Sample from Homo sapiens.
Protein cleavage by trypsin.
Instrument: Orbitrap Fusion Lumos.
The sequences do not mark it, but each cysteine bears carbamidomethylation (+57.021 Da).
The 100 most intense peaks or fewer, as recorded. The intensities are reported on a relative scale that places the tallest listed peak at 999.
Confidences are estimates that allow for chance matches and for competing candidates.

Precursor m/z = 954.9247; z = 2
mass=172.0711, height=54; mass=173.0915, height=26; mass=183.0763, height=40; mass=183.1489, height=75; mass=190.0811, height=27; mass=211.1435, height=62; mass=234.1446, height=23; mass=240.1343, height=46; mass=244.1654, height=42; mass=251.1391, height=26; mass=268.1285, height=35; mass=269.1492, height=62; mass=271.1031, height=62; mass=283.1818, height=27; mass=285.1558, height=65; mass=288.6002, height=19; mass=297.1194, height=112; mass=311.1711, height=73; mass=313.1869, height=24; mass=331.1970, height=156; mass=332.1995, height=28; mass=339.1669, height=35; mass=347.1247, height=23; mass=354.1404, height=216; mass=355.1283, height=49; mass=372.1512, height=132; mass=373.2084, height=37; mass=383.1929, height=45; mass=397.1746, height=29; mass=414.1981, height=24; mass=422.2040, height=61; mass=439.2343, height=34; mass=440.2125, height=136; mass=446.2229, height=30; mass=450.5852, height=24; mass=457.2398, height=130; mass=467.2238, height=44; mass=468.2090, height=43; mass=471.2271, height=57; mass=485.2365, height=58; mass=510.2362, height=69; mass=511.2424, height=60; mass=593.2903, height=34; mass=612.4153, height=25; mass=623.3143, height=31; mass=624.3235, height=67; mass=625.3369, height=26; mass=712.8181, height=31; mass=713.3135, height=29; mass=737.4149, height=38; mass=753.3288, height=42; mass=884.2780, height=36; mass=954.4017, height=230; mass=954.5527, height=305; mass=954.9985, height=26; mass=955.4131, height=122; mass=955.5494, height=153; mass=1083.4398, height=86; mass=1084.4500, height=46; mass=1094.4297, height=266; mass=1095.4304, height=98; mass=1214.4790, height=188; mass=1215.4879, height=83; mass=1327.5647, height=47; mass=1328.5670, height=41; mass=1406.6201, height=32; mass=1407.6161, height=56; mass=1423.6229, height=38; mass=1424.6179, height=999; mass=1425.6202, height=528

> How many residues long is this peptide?
Length: 17 residues.

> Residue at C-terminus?
The residue is lysine (K).

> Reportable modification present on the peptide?
No, none to report.

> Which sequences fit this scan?
EANGLPIMESNCFDPSK - high

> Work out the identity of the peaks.
y2	234.1446
y3	331.1970
y4	446.2229
y5	593.2903
y6	753.3288
y9	1083.4398
y10	1214.4790
y11	1327.5647
y12	1424.6179
y12^2	712.8181
b4	372.1512
b5	485.2365
y3-18	313.1869
b2-18	183.0763
b3-18	297.1194
b4-18	354.1404
b4-17	355.1283
b5-18	467.2238
b5-17	468.2090
a2	173.0915
a5	457.2398
internal NG	172.0711
internal LP-28	183.1489
internal LP	211.1435
internal NGL	285.1558
internal PIME	471.2271
y3 iso1	332.1995
y12^2 iso1	713.3135
y9 iso1	1084.4500
y10 iso1	1215.4879
y11 iso1	1328.5670
y12 iso1	1425.6202

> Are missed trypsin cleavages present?
Zero.